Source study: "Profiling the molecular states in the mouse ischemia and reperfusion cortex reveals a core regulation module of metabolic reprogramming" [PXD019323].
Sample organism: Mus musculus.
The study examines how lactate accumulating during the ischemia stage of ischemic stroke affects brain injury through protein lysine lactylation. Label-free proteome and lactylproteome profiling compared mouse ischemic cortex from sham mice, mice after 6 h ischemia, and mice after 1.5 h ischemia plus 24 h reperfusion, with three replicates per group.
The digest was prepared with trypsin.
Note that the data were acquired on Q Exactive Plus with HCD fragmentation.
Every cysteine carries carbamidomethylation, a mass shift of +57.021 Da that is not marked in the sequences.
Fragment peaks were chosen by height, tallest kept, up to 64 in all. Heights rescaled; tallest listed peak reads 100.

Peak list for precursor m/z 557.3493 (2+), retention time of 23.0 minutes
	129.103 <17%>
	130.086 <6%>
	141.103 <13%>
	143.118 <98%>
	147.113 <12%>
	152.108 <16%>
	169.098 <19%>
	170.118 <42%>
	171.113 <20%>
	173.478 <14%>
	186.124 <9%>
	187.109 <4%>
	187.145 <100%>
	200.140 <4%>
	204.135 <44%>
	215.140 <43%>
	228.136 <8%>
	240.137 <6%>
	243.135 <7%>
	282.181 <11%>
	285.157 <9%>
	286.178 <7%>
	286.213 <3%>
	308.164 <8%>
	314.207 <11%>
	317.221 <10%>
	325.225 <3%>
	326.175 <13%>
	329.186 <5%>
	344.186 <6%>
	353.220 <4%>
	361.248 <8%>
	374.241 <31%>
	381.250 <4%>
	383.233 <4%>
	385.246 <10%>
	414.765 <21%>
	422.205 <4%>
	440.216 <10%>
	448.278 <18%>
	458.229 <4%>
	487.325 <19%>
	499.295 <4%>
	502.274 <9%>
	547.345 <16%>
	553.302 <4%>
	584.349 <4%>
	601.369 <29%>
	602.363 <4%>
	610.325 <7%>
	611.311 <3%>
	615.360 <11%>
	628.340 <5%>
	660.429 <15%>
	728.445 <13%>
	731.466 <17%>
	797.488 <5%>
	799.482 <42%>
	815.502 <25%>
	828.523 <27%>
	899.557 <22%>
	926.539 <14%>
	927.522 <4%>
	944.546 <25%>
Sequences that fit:
1. TIAPALVSK[+86.0368]K	90%
Modified residues: hydroxyisobutyrylation on K9
Elemental formula: C51H92N12O15
Calculated mass: 1112.6805 Da
Precursor error: +3.2 ppm
Share of listed intensity explained: 35%
Bond coverage: 8 of 9
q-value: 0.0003
Precursor neutral mass: 1112.684 Da
Residues the ladder does not order: T1-I2
Peaks accounted for:
129.10	y1-H2O
130.09	y1-NH3
147.11	y1
187.15	a2
215.14	b2
240.14	int. APA
282.18	int. IAP
286.18	b3
353.22	int. IAPA
361.25	y2
381.25	int. PALV
383.23	b4
414.77	y7²⁺
448.28	y3
547.35	y4
660.43	y5
731.47	y6
828.52	y7
899.56	y8